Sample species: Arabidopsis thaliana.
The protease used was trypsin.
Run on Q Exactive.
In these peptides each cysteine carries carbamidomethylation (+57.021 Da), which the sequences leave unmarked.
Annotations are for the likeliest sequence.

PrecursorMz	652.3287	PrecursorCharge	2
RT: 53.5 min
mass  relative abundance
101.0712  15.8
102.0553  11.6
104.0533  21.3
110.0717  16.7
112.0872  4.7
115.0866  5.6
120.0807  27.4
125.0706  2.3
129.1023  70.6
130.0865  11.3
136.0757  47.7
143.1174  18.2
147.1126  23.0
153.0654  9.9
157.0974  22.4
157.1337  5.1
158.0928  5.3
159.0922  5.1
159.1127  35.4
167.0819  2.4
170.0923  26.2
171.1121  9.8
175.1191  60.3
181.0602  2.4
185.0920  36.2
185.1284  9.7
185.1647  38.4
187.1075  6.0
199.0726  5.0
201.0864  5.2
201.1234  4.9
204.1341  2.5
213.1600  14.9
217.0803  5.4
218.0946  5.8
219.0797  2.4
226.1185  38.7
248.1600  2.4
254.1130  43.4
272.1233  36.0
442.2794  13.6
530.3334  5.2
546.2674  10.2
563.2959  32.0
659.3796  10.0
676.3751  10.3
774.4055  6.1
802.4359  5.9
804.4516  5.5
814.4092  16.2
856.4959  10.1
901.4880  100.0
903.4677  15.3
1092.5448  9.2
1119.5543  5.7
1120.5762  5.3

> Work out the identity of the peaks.
y1 175.1191, y4 563.2959, y5 676.3751, y7 901.4880, y9 1119.5543, b2 185.0920, b3 272.1233, y1-NH3 158.0928, y4-NH3 546.2674, b2-H2O 167.0819, b3-H2O 254.1130, a2 157.0974, internal SM 219.0797, internal PQ 226.1185, immonium Q 101.0712, immonium M 104.0533, immonium R-NH3 112.0872, immonium Y 136.0757

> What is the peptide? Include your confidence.
#1 SPSMPQLPQYR (prob. 0.99)

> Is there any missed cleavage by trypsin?
The peptide contains none.

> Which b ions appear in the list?
b2 and b3.

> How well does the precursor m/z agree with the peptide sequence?
The mass error is +2.9 ppm, as the calculated m/z is 652.3268.

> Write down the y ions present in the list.
y1, y4, y5, y7 and y9.